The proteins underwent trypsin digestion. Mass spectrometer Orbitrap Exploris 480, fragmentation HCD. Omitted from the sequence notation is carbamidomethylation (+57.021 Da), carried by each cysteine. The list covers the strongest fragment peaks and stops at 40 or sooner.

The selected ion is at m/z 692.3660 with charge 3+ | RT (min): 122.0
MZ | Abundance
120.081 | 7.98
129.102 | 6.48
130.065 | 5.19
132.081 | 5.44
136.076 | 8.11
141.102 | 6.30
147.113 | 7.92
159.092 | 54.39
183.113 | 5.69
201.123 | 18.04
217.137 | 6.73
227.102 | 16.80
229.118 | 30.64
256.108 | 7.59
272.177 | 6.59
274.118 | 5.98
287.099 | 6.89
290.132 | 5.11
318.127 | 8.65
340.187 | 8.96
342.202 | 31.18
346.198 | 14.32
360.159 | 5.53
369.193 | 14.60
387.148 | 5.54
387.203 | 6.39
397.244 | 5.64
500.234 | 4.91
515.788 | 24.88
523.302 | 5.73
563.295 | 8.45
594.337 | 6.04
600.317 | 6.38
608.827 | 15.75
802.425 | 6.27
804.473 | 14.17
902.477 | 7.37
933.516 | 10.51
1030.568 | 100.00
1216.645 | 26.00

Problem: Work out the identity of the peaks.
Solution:
y(1) +K 147.113
y(4) +YGR 523.302
y(5) +A 594.337
y(6)++ +P 346.198
y(7) +L 804.473
y(8) +E 933.516
y(9) +P 1030.568
y(9)++ 515.788
y(10) +W 1216.645
y(10)++ 608.827
b(2) +LD 229.118
b(3) +L 342.202
y(1)-H2O 129.102
y(10)-NH3++ 600.317
a(2) 201.123
int PE 227.102
int WS-H2O 256.108
int WS 274.118
int MW-CO 290.132
int MW 318.127
int PEL 340.187
int DLM 360.159
int WSI-H2O 369.193
int WSI 387.203
Imm-Y 136.076
Imm-W 159.092

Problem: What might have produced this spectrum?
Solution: LDLMWSIWPELPAYGRK (confidence 99%)